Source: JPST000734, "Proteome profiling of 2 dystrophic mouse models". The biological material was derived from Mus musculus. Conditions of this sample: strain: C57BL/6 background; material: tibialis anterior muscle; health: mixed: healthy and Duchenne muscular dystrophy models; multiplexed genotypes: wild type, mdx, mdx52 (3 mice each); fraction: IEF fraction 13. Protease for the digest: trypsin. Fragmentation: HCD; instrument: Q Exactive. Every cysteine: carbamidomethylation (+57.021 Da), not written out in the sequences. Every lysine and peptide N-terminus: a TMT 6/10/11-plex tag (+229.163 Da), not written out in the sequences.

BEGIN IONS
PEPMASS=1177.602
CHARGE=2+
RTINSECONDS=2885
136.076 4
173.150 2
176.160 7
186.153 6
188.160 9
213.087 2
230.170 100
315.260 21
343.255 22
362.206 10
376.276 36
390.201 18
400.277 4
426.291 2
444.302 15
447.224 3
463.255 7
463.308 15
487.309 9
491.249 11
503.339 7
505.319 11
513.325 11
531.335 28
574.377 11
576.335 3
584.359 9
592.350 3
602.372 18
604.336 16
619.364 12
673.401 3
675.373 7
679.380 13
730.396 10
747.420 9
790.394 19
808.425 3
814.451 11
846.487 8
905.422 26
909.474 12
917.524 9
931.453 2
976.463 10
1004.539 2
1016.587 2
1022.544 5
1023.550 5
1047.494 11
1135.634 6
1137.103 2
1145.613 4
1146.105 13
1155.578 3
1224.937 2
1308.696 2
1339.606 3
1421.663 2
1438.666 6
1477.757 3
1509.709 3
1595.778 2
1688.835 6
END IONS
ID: ITSAPDM(ox)EEILTESESK (prob. 99%)
Theoretical neutral mass: 2353.1976 Da
Share of listed intensity explained: 55%
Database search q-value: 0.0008
Source protein: Translin-associated protein X (Tsnax, Q9QZE7)
Protein positions: 77-93
Taxon: Mus musculus
Precursor neutral mass: 2353.189 Da
Order not shown by the fragments: P5-D6, M7-E9
Assigned peaks: 230.170 [cleaved tag], 315.260 [a1], 343.255 [b1], 376.276 [y1], 426.291 [b2-18], 444.302 [b2], 463.308 [y2], 503.339 [a3], 513.325 [b3-18], 531.335 [b3], 574.377 [a4], 584.359 [b4-18], 592.350 [y3], 602.372 [b4], 679.380 [y4], 808.425 [y5], 814.451 [b6], 909.474 [y6], 1004.539 [y7-18], 1135.634 [y8], 1145.613 [p-64(2+)], 1155.578 [b9-64], 1688.835 [y13-64]